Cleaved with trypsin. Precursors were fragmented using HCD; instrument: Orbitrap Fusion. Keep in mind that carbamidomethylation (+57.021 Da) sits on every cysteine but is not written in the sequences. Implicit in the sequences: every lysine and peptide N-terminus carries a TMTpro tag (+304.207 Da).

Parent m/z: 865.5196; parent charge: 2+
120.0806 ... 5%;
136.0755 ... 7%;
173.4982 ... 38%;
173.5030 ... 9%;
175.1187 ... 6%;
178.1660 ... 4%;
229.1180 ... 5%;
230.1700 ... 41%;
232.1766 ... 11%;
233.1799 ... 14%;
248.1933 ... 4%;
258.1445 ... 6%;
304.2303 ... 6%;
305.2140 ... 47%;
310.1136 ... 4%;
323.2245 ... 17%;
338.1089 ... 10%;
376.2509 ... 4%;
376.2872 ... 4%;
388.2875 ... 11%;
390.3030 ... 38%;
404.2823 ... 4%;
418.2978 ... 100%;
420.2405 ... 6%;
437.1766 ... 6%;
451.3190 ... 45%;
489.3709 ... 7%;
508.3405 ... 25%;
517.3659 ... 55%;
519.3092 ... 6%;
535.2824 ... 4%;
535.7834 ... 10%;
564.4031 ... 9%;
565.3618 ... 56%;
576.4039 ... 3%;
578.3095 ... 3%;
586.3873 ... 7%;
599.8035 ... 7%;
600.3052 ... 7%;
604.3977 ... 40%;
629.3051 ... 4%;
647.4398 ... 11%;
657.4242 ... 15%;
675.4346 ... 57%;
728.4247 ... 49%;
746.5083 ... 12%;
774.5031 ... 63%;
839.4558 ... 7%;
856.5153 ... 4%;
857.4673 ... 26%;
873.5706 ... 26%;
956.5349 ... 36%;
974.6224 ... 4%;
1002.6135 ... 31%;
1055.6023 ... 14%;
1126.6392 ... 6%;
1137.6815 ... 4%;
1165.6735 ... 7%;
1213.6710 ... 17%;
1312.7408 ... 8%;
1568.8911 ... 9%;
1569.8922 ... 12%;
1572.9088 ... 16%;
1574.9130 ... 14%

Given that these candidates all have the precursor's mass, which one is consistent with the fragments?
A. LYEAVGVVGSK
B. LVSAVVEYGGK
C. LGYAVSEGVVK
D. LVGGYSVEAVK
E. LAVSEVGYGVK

The answer is B. Ion types: b and y; matched: 3 for A, 18 for B, 3 for C, 5 for D and 5 for E.

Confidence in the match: 99%
Identified fragments: 451.3190 = y1 | 508.3405 = y2 | 565.3618 = y3 | 728.4247 = y4 | 857.4673 = y5 | 956.5349 = y6 | 1055.6023 = y7 | 1126.6392 = y8 | 1213.6710 = y9 | 1312.7408 = y10 | 418.2978 = b1 | 517.3659 = b2 | 604.3977 = b3 | 675.4346 = b4 | 774.5031 = b5 | 873.5706 = b6 | 1002.6135 = b7 | 1165.6735 = b8 | 839.4558 = y5-H2O | 586.3873 = b3-H2O | 657.4242 = b4-H2O | 390.3030 = a1 | 489.3709 = a2 | 576.4039 = a3 | 647.4398 = a4 | 746.5083 = a5 | 974.6224 = a7 | 1137.6815 = a8 | 856.5153 = p-H2O++ | 229.1180 = int. VE | 258.1445 = int. VSA | 136.0755 = imm(Y) | 305.2140 = whole tag